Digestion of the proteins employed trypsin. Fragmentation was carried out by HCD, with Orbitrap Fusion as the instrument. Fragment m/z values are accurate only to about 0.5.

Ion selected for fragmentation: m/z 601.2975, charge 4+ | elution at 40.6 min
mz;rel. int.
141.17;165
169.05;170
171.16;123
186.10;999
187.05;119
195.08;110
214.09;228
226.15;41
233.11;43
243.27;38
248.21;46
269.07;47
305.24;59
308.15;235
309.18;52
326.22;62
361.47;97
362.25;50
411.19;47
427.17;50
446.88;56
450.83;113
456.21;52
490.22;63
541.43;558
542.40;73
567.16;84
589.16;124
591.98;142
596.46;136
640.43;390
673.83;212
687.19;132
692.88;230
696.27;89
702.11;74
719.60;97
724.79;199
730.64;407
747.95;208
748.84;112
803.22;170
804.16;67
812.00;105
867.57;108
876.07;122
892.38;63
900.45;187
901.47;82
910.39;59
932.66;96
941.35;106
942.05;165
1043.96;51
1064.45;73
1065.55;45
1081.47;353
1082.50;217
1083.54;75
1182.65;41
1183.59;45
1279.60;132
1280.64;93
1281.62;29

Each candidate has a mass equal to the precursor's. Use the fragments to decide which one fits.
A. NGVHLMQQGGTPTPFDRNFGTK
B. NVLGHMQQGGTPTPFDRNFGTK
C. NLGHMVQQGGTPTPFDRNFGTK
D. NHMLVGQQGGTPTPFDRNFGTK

Choice B (NVLGHMQQGGTPTPFDRNFGTK). Looking at matched b and y ions, we get 17 for A, 21 for B, 16 for C and 17 for D.

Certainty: 99%
Peak assignments: y2 = 248.21, y3 = 305.24, y9 = 1081.47, y9^2+ = 541.43, y10 = 1182.65, y10^2+ = 591.98, y11 = 1279.60, y11^2+ = 640.43, y13^2+ = 719.60, y14^2+ = 747.95, y15^2+ = 812.00, y16^2+ = 876.07, y17^2+ = 941.35, y18^3+ = 673.83, y19^3+ = 692.88, y20^3+ = 730.64, b2 = 214.09, y9-NH3 = 1064.45, y17-H2O^2+ = 932.66, a2 = 186.10, y9-NH3 iso1 = 1065.55, y9 iso1 = 1082.50, y11 iso1 = 1280.64